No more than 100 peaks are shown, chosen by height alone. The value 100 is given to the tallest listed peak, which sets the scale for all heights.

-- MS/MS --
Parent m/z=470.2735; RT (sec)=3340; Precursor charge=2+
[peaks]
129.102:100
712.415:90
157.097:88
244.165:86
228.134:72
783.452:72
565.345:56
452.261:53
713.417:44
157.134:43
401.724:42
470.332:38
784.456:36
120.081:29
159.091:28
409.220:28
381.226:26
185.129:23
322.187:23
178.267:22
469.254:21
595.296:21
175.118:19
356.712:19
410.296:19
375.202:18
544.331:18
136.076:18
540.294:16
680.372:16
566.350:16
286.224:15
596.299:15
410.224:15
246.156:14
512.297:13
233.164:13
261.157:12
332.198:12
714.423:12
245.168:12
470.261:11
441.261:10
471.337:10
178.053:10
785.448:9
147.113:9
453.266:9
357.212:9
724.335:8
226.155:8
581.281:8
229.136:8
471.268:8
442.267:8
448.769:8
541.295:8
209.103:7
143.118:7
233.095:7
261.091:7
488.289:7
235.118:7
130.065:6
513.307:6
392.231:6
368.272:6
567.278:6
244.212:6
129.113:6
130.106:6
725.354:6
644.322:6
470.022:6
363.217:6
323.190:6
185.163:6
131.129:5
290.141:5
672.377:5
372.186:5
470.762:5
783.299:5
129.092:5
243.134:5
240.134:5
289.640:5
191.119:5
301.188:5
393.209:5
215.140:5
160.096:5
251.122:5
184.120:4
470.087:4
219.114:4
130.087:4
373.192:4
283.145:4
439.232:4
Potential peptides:
1. [Carbamyl]-LAFIAHPK, fairly confident, 90%
Formula: C45H70N12O10
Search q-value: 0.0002
Observed mass: 938.532 Da
Interpreted peaks:
- immonium F, 120.081
- a1+, 129.102
- y1-NH3+, 130.087
- y1+, 147.113
- b1+, 157.097
- internal-IA-CO, 157.134
- internal-IA, 185.129
- internal-AF-CO, 191.119
- internal-AH, 209.103
- internal-AF, 219.114
- y2-H2O+, 226.155
- b2+, 228.134
- b2+ 13C, 229.136
- internal-HP, 235.118
- y2+, 244.165
- y2+ 13C, 245.168
- internal-IAH, 322.187
- internal-IAH 13C, 323.190
- internal-AFI, 332.198
- y6++, 356.712
- y6++ 13C, 357.212
- y3-H2O+, 363.217
- b3+, 375.202
- y3+, 381.226
- y7++, 392.231
- y4+, 452.261
- y4+ 13C, 453.266
- internal-FIAH, 469.254
- internal-FIAH 13C, 470.261
- b4+, 488.289
- y5+, 565.345
- y5+ 13C, 566.350
- y6+, 712.415
- y6+ 13C, 713.417
- y6+ 13C2, 714.423
- y7+, 783.452
- y7+ 13C, 784.456

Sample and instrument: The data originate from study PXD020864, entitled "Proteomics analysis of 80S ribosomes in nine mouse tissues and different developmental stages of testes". The sample derives from Mus musculus. Conditions of this sample: material: kidney; time: adult; extract: 80S ribosome (monosome) proteins. Proteins were cut into peptides with trypsin. Acquired on Orbitrap Fusion Lumos with HCD.